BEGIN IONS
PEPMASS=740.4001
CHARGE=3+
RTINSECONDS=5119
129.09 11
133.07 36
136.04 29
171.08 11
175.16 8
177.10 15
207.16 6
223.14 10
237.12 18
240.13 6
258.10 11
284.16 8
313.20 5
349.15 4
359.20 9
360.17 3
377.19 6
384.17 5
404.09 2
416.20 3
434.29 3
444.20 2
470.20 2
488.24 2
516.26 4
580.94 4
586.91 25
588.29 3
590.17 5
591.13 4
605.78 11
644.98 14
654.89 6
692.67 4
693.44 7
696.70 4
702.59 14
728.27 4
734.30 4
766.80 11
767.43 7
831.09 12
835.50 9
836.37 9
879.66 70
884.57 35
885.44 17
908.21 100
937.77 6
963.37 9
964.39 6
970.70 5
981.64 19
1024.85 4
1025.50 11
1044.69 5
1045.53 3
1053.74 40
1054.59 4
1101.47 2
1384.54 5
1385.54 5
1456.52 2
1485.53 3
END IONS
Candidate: IGSFGPQEDLLFLRASELAR
Estimated probability: 99%
Modifications: none | Molecular formula: C100H159N27O30 | Theoretical neutral mass: 2218.1746 Da | Precursor mass error: +1.7 ppm | From protein: Acetyl-CoA carboxylase 1 (Acaca, Q5SWU9) | Position in protein: 1687-1706 | Organism: Mus musculus | Order not shown by the fragments: L11-S16, L18-A19
Peak annotations:
mz,ion
171.08,b2
175.16,y1
240.13,b3-18
258.10,b3
359.20,y3
360.17,y3 isotope
377.19,a4
434.29,a5
444.20,b5-18
470.20,y4-18
488.24,y4
586.91,y15^3+
588.29,y10^2+
605.78,y16^3+
644.98,y11^2+
654.89,y17^3+
693.44,y12-18^2+
702.59,y12^2+
766.80,y13^2+
831.09,y14^2+
879.66,y15^2+
908.21,y16^2+
981.64,y17^2+
1025.50,y18^2+
1053.74,y19^2+

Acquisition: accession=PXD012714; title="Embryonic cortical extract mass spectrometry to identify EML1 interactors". Source species: Mus musculus. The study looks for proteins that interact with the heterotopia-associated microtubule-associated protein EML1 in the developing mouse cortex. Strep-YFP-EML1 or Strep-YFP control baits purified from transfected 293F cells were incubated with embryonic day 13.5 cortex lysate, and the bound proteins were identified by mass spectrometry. Sample details: strain: Swiss; material: embryonic cerebral cortex lysate; time: embryonic day 13.5; extract: Strep-Tactin pull-down, on-bead tryptic digest. The sample was digested using trypsin. Acquisition: HCD on Orbitrap Fusion. Fragment masses are of low resolution, good to about 0.5 m/z.